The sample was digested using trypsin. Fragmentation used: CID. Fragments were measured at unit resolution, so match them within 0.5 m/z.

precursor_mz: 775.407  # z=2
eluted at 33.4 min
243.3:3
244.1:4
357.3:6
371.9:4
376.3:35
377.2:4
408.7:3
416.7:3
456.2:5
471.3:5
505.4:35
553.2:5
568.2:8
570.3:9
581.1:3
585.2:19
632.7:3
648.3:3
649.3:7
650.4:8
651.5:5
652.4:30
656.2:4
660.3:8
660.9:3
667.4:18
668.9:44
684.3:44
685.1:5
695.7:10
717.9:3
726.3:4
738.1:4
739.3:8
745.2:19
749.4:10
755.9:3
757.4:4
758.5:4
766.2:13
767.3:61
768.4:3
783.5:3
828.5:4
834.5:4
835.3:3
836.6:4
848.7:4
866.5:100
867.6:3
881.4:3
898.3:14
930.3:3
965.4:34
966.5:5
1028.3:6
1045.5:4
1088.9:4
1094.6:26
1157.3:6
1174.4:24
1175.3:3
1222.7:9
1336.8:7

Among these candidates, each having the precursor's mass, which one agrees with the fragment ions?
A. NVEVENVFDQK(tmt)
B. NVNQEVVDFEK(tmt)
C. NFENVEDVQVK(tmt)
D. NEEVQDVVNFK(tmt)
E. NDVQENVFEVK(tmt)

B, NVNQEVVDFEK(tmt). Tally of matched b and y ions: 7 for A, 18 for B, 6 for C, 5 for D and 4 for E.

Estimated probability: 99%
Ion assignments: 376.3 y1, 377.2 y1 iso1, 456.2 b4, 505.4 y2, 568.2 b5-NH3, 585.2 b5, 652.4 y3, 667.4 b6-NH3, 668.9 y9^2, 684.3 b6, 685.1 b6 iso1, 749.4 y4-H2O, 766.2 precursor-H2O^2, 767.3 y4, 768.4 y4 iso1, 783.5 b7, 866.5 y5, 867.6 y5 iso1, 881.4 b8-NH3, 898.3 b8, 965.4 y6, 966.5 y6 iso1, 1045.5 b9, 1094.6 y7, 1174.4 b10, 1175.3 b10 iso1, 1222.7 y8, 1336.8 y9